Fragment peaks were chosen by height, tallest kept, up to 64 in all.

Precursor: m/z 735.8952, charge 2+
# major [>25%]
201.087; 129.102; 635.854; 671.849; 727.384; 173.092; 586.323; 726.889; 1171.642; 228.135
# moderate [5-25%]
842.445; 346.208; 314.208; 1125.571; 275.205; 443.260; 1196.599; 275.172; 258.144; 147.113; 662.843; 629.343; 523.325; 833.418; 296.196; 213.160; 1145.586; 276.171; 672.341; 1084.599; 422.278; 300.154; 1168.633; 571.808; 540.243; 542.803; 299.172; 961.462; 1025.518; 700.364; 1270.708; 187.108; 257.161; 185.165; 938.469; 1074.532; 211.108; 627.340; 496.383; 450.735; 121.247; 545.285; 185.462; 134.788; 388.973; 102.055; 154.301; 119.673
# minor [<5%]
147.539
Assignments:
102.055  Imm-E
129.102  y1-H2O
147.113  y1
173.092  a2
187.108  internal VS
201.087  b2
257.161  y2-H2O
258.144  y2-NH3
275.172  y2
300.154  b3
346.208  y3
540.243  b7-H2O
542.803  y10^2
586.323  y11^2
627.340  y12-NH3^2
629.343  y5
635.854  y12^2
662.843  b13^2
700.364  y13^2
726.889  precursor-H2O^2
727.384  precursor-NH3^2
842.445  b9
1084.599  y10
1125.571  b11
1171.642  y11
1196.599  b12
1270.708  y12
Plausible peptides: {"AEVSGGGRKPWAQK": 0.99}
Formula: C64H103N21O19
Theoretical neutral mass: 1469.7739 Da
Explained intensity: 65%
Bond coverage: 8 of 13
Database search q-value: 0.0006
Source protein: Large ribosomal subunit protein uL4 (rplD, P56032)
Observed mass: 1469.776 Da
Residues the ladder does not order: G5-K9, P10-W11

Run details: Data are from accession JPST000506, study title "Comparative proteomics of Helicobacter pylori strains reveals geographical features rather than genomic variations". Bacterial cell lysates digested with trypsin, with phosphopeptide analysis; LC-MS/MS on Q Exactive and TripleTOF 5600 instruments. Experimental condition: organism: Helicobacter pylori. The protease used was trypsin.